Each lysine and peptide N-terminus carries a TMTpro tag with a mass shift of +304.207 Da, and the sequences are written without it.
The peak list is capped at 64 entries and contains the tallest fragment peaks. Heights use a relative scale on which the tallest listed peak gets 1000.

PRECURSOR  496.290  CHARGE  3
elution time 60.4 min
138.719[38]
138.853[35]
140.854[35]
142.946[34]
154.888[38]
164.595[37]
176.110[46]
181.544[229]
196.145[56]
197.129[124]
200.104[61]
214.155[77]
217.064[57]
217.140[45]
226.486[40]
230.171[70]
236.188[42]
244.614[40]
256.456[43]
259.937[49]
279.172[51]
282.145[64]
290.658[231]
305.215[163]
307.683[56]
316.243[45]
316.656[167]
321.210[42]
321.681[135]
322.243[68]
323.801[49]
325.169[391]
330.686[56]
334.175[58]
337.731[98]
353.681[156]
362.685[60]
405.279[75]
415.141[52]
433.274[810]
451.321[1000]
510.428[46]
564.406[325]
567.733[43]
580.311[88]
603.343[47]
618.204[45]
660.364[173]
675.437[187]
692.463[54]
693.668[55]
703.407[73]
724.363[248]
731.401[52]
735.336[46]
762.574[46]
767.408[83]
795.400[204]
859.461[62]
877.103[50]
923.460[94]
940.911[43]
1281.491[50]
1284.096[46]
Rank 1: QM[Oxidation]SGAQIK [99%]
Modified residues: oxidation on M2; Molecular formula: C51[13C]14H113N13[15N]4O19S; Matched intensity: 52%; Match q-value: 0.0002
Ions assigned:
138.719[38] <none>
138.853[35] <none>
140.854[35] <none>
142.946[34] <none>
154.888[38] <none>
164.595[37] <none>
176.110[46] <none>
181.544[229] <none>
196.145[56] <none>
197.129[124] <none>
200.104[61] <int(AQ)>
214.155[77] <none>
217.064[57] <none>
217.140[45] <none>
226.486[40] <none>
230.171[70] <none>
236.188[42] <none>
244.614[40] <none>
256.456[43] <none>
259.937[49] <none>
279.172[51] <none>
282.145[64] <none>
290.658[231] <none>
305.215[163] <intact tag>
307.683[56] <none>
316.243[45] <none>
316.656[167] <none>
321.210[42] <none>
321.681[135] <none>
322.243[68] <none>
323.801[49] <none>
325.169[391] <none>
330.686[56] <none>
334.175[58] <none>
337.731[98] <none>
353.681[156] <none>
362.685[60] <none>
405.279[75] <a1>
415.141[52] <none>
433.274[810] <b1>
451.321[1000] <y1>
510.428[46] <none>
564.406[325] <y2>
567.733[43] <none>
580.311[88] <b2>
603.343[47] <b3-CH4SO>
618.204[45] <none>
660.364[173] <b4-CH4SO>
675.437[187] <y3-NH3>
692.463[54] <y3>
693.668[55] <none>
703.407[73] <none>
724.363[248] <b4>
731.401[52] <b5-CH4SO>
735.336[46] <none>
762.574[46] <none>
767.408[83] <a5>
795.400[204] <b5>
859.461[62] <b6-CH4SO>
877.103[50] <none>
923.460[94] <b6>
940.911[43] <none>
1281.491[50] <none>
1284.096[46] <none>

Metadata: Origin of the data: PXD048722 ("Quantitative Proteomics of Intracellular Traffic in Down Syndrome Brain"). Sample: Mus musculus. Conditions of this sample: strain: Ts65Dn x B6C3F1 offspring; material: cerebral cortex synaptic fraction; extract: Triton-insoluble synaptic fraction. Proteins were cut into peptides with trypsin. Acquired on Orbitrap Fusion.